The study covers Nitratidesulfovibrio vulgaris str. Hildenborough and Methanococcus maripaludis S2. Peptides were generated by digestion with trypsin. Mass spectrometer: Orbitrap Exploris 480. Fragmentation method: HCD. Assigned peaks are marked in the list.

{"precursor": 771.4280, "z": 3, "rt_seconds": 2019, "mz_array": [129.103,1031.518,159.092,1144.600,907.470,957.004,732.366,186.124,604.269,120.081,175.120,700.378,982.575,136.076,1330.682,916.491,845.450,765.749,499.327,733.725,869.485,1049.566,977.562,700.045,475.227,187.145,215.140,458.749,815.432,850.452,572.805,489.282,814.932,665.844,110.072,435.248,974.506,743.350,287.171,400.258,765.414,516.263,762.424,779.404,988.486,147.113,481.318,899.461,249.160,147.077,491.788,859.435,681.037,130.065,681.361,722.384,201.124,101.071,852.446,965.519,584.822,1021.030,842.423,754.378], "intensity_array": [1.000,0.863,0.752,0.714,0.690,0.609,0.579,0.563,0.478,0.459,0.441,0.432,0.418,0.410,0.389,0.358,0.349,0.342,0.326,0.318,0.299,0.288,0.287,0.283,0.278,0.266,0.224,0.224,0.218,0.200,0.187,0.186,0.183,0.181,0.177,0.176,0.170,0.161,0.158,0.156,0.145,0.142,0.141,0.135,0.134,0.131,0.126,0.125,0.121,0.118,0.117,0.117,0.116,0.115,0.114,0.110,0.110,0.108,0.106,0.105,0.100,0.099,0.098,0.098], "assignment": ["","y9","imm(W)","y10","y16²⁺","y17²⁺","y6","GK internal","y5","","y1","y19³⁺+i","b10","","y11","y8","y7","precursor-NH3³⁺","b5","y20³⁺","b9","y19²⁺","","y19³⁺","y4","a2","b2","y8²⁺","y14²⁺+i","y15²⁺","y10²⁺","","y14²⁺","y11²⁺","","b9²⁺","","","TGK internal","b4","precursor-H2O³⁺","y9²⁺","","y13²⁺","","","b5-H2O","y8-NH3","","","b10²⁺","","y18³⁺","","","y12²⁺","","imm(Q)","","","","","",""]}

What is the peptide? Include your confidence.
LTGKVNAANLWLDALKEQGDR
Confidence: good, 90%